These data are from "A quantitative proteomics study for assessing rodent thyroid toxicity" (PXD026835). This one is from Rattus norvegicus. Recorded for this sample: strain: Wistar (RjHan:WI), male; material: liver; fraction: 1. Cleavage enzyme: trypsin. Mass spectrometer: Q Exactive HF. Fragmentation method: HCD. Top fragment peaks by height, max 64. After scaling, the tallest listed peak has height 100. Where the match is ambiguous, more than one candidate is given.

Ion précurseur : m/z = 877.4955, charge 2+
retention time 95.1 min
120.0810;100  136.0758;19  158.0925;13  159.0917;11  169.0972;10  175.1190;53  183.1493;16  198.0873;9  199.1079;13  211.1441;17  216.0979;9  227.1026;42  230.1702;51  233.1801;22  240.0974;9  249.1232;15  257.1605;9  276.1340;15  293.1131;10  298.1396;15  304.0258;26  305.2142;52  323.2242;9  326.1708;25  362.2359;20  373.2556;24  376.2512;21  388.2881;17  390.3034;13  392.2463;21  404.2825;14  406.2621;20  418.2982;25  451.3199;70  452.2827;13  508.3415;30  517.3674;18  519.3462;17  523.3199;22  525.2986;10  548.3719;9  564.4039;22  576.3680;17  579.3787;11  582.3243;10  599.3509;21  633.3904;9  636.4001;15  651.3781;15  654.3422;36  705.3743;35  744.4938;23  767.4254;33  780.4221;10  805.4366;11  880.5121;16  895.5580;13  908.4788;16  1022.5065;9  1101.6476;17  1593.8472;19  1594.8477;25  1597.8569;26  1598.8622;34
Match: (tmtpro)-GYELLFQPEVVR
How sure: very strong
PTMs: a TMTpro tag on the N-terminus; Formula: C76[13C]7H129N17[15N]2O22; Bond coverage: 8 of 11; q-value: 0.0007; Neutral mass: 1752.976 Da; Residues the ladder does not order: F6-Q7, P8-E9
Labelled peaks: 175.1190 is y1 +R; 373.2556 is y3 +VV; 599.3509 is y5 +PE; 362.2359 is b1 +(tmtpro)-G; 525.2986 is b2 +Y; 654.3422 is b3 +E; 767.4254 is b4 +L; 880.5121 is b5 +L; 158.0925 is y1-NH3; 257.1605 is y2-NH3; 582.3243 is y5-NH3; 326.1708 is int PEV; 120.0810 is imm(F); 136.0758 is imm(Y); 305.2142 is cleaved tag